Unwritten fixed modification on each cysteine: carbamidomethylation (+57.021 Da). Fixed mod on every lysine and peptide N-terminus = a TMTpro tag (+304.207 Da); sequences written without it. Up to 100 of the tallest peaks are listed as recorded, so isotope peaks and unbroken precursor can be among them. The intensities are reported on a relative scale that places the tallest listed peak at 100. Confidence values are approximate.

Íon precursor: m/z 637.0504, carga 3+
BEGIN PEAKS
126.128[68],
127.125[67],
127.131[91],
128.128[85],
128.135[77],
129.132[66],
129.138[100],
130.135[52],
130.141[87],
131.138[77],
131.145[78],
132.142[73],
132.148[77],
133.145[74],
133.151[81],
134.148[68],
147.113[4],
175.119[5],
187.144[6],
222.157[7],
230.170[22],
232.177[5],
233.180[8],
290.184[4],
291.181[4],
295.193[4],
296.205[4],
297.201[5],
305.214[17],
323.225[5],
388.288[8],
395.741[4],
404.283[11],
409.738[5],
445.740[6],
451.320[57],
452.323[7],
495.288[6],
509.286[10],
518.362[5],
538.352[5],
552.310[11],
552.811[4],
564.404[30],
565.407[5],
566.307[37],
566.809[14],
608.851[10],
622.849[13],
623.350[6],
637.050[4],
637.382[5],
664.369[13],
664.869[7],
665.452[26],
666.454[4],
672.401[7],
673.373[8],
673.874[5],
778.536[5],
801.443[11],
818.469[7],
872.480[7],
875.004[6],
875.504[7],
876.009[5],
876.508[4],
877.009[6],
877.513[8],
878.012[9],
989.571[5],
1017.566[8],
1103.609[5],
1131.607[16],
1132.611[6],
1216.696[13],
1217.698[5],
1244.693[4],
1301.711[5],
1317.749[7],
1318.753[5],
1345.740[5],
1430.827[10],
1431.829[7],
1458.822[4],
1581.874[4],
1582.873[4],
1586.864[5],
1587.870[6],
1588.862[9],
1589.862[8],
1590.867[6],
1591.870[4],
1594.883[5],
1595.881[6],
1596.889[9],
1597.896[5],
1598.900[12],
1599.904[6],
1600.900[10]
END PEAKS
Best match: VREEAQNLTLK (confident, 99%)
Mods: only the fixed ones | Elemental formula: C71[13C]14H147N19[15N]4O25 | Mass error: +0.2 ppm | Share of listed intensity explained: 85% | Bonds covered: 7 of 10 | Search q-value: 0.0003 | Measured neutral mass: 1908.129 Da | Order taken from the database: R2-E4, A5-Q6
Peak identities: 129.138 -> reporter; 127.131 -> reporter; 130.141 -> reporter; 128.128 -> reporter; 133.151 -> reporter; 131.145 -> reporter; 128.135 -> reporter; 132.148 -> reporter; 131.138 -> reporter; 133.145 -> reporter; 132.142 -> reporter; 126.128 -> reporter; 134.148 -> reporter; 127.125 -> reporter; 129.132 -> reporter; 451.320 -> y1; 130.135 -> reporter; 566.307 -> b7++; 564.404 -> y2; 665.452 -> y3; 305.214 -> whole tag; 1131.607 -> b7; 566.809 -> b7++ isotope; 664.369 -> b9-H2O++; 1216.696 -> a8; 622.849 -> b8++; 404.283 -> b1; 801.443 -> b4-NH3; 1430.827 -> a10; 509.286 -> b6++; 673.373 -> b9++; 1017.566 -> b6; 452.323 -> y1 isotope; 818.469 -> b4; 1317.749 -> a9; 672.401 -> b3-NH3; 664.869 -> b9-H2O++ isotope; 872.480 -> b5-NH3; 1431.829 -> a10 isotope; 623.350 -> b8++ isotope; 1132.611 -> b7 isotope; 565.407 -> y2 isotope; 637.382 -> precursor+++ isotope; 1217.698 -> a8 isotope; 1318.753 -> a9 isotope; 1345.740 -> b9; 1103.609 -> a7; 673.874 -> b9++ isotope; 409.738 -> b4++; 778.536 -> y4; 989.571 -> a6; 637.050 -> precursor+++; 1458.822 -> b10; 666.454 -> y3 isotope; 1244.693 -> b8

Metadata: Sample source (organism): Rattus norvegicus. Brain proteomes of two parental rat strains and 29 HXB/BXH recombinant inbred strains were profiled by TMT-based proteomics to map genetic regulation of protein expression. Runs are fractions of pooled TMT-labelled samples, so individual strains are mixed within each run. Sample details: material: whole brain. Peptides were produced with trypsin as the protease. Tandem mass spectra were obtained on Orbitrap Fusion by means of HCD fragmentation.